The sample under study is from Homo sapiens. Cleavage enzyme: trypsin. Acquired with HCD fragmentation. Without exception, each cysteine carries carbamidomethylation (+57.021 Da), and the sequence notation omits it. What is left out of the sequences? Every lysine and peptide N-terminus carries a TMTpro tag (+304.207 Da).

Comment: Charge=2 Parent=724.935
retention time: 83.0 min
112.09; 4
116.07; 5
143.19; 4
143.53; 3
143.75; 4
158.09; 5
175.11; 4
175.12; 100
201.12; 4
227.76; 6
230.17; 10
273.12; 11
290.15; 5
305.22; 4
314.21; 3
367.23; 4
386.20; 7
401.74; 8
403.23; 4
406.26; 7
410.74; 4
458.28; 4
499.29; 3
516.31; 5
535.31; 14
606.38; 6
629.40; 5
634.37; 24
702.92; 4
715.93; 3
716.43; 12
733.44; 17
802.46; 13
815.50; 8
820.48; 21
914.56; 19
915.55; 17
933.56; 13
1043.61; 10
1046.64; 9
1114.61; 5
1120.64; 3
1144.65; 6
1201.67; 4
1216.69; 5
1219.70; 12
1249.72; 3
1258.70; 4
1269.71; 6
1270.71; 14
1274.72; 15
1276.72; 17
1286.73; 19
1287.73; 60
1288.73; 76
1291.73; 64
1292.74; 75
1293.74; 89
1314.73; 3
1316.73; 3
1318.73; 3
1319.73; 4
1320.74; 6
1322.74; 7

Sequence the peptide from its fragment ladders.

With a charge of 2+, the precursor at m/z 724.935 amounts to 1447.855 Da as a neutral molecule.

The y ladder begins at 19.018 (water plus a proton) and is read from the C-terminus:
y1 175.12: +156.10 = R
y2 290.15: +115.03 = D
y3 403.23: +113.08 = L/I
y4 516.31: +113.08 = L/I
y5 629.40: +113.09 = L/I
y6 716.43: +87.03 = S
y7 815.50: +99.07 = V
y8 914.56: +99.06 = V
y9 1043.61: +129.05 = E
Between the last y ion and the whole peptide (MH+): 405.25 = T with the terminal +304.21

The b-ion series, read from the N-terminus, with a start of 1.007 (one proton):
b1 406.26: +405.25 = T with the terminal +304.21
b2 535.31: +129.05 = E
b3 634.37: +99.06 = V
b4 733.44: +99.07 = V
b5 820.48: +87.04 = S
b6 933.56: +113.08 = L/I
b7 1046.64: +113.08 = L/I
From the final b ion to the full peptide (MH+, water subtracted): 384.21 = a gap that this step does not resolve

This spectrum was matched to TEVVSLLLDR, which has a computed mass of 1447.857 Da. Telling L from I takes more than these masses.

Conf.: confident, 99%
Annotation:
y1	175.12
b3	634.37
b5	820.48
y8	914.56
b6-H2O	915.55
b4	733.44
b2	535.31
b6	933.56
b5-H2O	802.46
y6	716.43
y2-NH3	273.12
y9	1043.61
b7	1046.64
y7	815.50
y3-NH3	386.20
b1	406.26
a3	606.38
y4	516.31
y1-NH3	158.09
y2	290.15
y5	629.40
cleaved tag	305.22
y3	403.23
imm R-NH3	112.09
parent-H2O++	715.93
int SLL	314.21
y4-NH3	499.29